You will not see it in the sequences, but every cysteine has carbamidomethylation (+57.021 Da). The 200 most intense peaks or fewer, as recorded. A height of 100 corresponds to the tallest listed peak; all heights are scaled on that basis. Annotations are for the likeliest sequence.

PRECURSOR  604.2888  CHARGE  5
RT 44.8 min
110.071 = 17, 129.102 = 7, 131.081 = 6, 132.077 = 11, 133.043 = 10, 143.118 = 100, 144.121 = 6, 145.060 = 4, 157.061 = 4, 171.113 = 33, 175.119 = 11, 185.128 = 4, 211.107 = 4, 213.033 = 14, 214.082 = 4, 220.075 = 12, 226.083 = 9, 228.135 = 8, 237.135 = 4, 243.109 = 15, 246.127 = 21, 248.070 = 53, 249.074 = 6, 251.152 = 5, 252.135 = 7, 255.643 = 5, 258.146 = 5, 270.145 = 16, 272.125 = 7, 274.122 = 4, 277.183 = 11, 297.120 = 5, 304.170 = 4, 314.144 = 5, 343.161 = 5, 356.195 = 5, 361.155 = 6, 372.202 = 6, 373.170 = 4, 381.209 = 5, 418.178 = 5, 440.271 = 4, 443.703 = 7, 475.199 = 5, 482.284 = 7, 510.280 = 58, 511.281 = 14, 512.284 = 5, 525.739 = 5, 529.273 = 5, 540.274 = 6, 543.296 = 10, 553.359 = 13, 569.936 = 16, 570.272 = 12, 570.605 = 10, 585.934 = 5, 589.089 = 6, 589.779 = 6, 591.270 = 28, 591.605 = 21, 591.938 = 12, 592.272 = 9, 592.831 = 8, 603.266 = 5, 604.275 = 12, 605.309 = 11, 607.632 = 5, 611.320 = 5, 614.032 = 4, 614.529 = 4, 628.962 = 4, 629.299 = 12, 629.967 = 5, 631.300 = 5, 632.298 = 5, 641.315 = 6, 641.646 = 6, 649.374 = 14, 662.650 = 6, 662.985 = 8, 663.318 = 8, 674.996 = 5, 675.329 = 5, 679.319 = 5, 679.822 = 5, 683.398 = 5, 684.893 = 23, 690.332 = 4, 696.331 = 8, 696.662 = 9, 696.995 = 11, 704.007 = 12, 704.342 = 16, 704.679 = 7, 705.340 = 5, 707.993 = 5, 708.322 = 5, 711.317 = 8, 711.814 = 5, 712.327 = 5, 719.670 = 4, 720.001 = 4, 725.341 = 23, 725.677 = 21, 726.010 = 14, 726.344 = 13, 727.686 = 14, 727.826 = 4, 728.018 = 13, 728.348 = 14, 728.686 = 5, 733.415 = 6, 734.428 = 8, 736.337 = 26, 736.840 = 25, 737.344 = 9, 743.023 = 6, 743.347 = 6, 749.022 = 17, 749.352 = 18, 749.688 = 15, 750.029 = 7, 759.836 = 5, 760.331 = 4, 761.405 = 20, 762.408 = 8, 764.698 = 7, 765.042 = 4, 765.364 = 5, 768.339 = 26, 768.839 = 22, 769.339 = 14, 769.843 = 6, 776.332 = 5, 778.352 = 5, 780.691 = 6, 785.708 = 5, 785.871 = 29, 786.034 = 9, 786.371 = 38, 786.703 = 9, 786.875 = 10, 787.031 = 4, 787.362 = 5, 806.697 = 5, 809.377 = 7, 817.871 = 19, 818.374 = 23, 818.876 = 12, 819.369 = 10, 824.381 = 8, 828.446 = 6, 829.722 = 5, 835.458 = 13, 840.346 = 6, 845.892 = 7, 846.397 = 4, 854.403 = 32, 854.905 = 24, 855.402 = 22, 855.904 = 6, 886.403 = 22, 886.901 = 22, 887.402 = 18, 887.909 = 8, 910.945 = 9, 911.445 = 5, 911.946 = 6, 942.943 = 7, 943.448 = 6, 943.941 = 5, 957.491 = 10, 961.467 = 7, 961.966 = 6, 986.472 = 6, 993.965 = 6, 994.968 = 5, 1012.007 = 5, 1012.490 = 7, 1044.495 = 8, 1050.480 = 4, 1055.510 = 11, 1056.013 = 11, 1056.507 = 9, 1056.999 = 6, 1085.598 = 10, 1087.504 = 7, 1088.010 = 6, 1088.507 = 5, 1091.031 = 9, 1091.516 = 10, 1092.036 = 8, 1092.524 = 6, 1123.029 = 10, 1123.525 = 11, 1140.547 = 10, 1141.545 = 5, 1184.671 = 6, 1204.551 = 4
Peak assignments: imm H = 110.07 | imm C(cam) = 133.04 | a2+ = 143.12 | a2+ isotope = 144.12 | b2+ = 171.11 | y1+ = 175.12 | b3+ = 258.15 | int. LNQ = 356.20 | int. SCL = 361.16 | b4+ = 418.18 | int. SCLN = 475.20 | y5-CH4SO+ = 529.27 | y14+++ = 591.27 | y14+++ isotope = 591.61 | y14+++ 2nd isotope = 591.94 | y14+++ 3rd isotope = 592.27 | y15+++ = 628.96 | y10++ = 631.30 | y16+++ = 662.65 | y16+++ isotope = 662.99 | y16+++ 2nd isotope = 663.32 | y11-CH4SO++ = 679.32 | y11-CH4SO++ isotope = 679.82 | y17+++ = 696.33 | y17+++ isotope = 696.66 | y17+++ 2nd isotope = 697.00 | y11++ = 711.32 | y11++ isotope = 711.81 | y18+++ = 725.34 | y18+++ isotope = 725.68 | y18+++ 2nd isotope = 726.01 | y18+++ 3rd isotope = 726.34 | y12-CH4SO++ = 736.34 | y12-CH4SO++ isotope = 736.84 | y12-CH4SO++ 2nd isotope = 737.34 | y19+++ = 749.02 | y19+++ isotope = 749.35 | y19+++ 2nd isotope = 749.69 | y19+++ 3rd isotope = 750.03 | y12++ = 768.34 | y12++ isotope = 768.84 | y12++ 2nd isotope = 769.34 | y12++ 3rd isotope = 769.84 | y13-CH4SO++ = 785.87 | y13-CH4SO++ isotope = 786.37 | y13-CH4SO++ 2nd isotope = 786.88 | y13++ = 817.87 | y13++ isotope = 818.37 | y13++ 2nd isotope = 818.88 | y21+++ = 829.72 | y14-CH4SO++ = 854.40 | y14-CH4SO++ isotope = 854.91 | y14-CH4SO++ 2nd isotope = 855.40 | y14-CH4SO++ 3rd isotope = 855.90 | y14++ = 886.40 | y14++ isotope = 886.90 | y14++ 2nd isotope = 887.40 | y14++ 3rd isotope = 887.91 | y15-CH4SO++ = 910.95 | y15-CH4SO++ isotope = 911.45 | y15-CH4SO++ 2nd isotope = 911.95 | y15++ = 942.94 | y15++ isotope = 943.45 | y18-CH4SO++ = 1055.51 | y18-CH4SO++ isotope = 1056.01 | y18-CH4SO++ 2nd isotope = 1056.51 | y18++ = 1087.50 | y18++ isotope = 1088.01 | y18++ 2nd isotope = 1088.51 | y19-CH4SO++ = 1091.03 | y19++ = 1123.03 | y19++ isotope = 1123.53 | b21-NH3++ = 1204.55
Candidates:
* AVSCLNQASTTLHVNCSHCKRPM[Oxidation]SSR [confident]
Modified residues: oxidation on M23
Calculated mass: 3016.3848 Da
Bonds covered: 15 of 25
Protein match: GATOR2 complex protein WDR24 (WDR24, Q96S15)
Position in protein: 704-729
Order not shown by the fragments: A1-V2, N6-Q7, S17-S25

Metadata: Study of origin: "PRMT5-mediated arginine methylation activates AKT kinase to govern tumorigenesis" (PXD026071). In terms of species, the sample is from Homo sapiens. The proteins were cleaved with trypsin. Instrument: Orbitrap Fusion Lumos; fragmentation: HCD.